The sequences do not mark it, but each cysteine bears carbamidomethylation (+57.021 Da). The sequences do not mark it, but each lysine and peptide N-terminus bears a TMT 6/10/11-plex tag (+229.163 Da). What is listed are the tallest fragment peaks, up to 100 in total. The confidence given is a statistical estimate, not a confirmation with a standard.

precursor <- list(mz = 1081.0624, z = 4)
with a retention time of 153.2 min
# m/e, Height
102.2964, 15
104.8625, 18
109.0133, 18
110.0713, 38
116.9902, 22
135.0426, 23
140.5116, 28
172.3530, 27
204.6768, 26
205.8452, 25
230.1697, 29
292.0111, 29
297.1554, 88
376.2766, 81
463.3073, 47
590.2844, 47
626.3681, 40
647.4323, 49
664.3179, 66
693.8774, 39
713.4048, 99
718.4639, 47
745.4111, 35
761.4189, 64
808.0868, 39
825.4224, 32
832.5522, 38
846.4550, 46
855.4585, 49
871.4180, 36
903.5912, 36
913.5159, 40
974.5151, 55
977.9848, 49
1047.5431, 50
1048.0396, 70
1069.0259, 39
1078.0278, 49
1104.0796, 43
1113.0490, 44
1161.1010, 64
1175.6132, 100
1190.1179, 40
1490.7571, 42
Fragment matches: y1 376.2766, y2 463.3073, y3 626.3681, y4 713.4048, y6 913.5159, y8 1175.6132, y11 1490.7571, b5 745.4111, b13++ 761.4189, b15++ 855.4585, b19++ 1047.5431, b20++ 1104.0796, b21++ 1161.1010, b15-H2O++ 846.4550, internal-PAQ 297.1554, imm H 110.0713, tag ion 230.1697, b19++ iso1 1048.0396
Ranked matches:
1. VMAVDALASSHPLSTPASEINTPAQISEVFDSISYSK, probable
Mods: only the fixed ones; Elemental formula: C185[13C]8H308N44[15N]2O63S; Precursor error: -0.8 ppm; Bond coverage: 13 of 36; Measured neutral mass: 4320.220 Da; Residues the ladder does not order: V1-D5, A6-L13, S14-T15, P16-E19, T22-I26, S27-V29, F30-D31, S32-I33

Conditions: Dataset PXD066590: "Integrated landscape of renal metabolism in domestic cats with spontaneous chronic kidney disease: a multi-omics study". Sample origin: Felis catus. Conditions of this sample: material: kidney medulla. Peptides were generated by digestion with trypsin. Spectra were acquired on Orbitrap Fusion Lumos.